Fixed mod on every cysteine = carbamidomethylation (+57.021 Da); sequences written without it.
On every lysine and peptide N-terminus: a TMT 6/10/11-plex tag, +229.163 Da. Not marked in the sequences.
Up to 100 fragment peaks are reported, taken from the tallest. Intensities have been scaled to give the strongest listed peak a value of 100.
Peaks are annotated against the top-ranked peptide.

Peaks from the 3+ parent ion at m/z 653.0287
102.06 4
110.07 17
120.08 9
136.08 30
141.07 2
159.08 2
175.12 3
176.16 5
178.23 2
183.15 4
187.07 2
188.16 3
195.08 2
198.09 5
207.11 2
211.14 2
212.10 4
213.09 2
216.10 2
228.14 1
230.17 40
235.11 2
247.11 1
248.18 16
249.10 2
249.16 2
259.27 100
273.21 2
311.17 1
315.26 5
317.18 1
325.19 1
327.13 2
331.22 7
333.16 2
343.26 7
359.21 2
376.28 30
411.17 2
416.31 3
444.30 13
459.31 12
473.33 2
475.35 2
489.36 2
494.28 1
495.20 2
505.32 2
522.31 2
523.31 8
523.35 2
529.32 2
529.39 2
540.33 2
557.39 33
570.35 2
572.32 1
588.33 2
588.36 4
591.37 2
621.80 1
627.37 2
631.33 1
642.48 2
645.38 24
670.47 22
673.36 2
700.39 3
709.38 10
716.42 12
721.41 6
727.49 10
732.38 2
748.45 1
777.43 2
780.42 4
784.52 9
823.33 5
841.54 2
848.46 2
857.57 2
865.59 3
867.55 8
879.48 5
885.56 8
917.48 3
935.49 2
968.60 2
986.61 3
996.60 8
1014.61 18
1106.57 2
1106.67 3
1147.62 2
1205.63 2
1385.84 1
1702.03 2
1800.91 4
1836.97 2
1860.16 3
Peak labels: 376.28 (y1 +K) | 523.31 (y2 +M[+15.9949]) | 709.38 (y4 +GE) | 780.42 (y5 +A) | 331.22 (b1 +T) | 444.30 (b2 +I) | 557.39 (b3 +L) | 670.47 (b4 +I) | 727.49 (b5 +G) | 784.52 (b6 +G) | 885.56 (b7 +T) | 1014.61 (b8 +E) | 459.31 (y2-CH4SO) | 588.36 (y3-CH4SO) | 645.38 (y4-CH4SO) | 716.42 (y5-CH4SO) | 879.48 (y6-CH4SO) | 867.55 (b7-H2O) | 996.60 (b8-H2O) | 416.31 (a2) | 529.39 (a3) | 642.48 (a4) | 857.57 (a7) | 986.61 (a8) | 198.09 (internal GGT-H2O) | 216.10 (internal GGT) | 228.14 (internal IGG) | 102.06 (imm(E)) | 136.08 (imm(Y)) | 230.17 (tag ion)
Sequences that fit: {"TILIGGTEYAGEM[+15.9949]K": "firm"}
Modifications: oxidation on M13; Calculated mass: 1956.0644 Da; Backbone bonds with an ion: 12 of 13; Measured neutral mass: 1956.064 Da

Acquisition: The biological material was derived from Bacillus subtilis PY79. Sample details: strain: PY79; material: mature spores; extract: high pH reversed-phase peptide fraction; fraction: 4. The peptides result from digestion with trypsin. MS used: Orbitrap Fusion.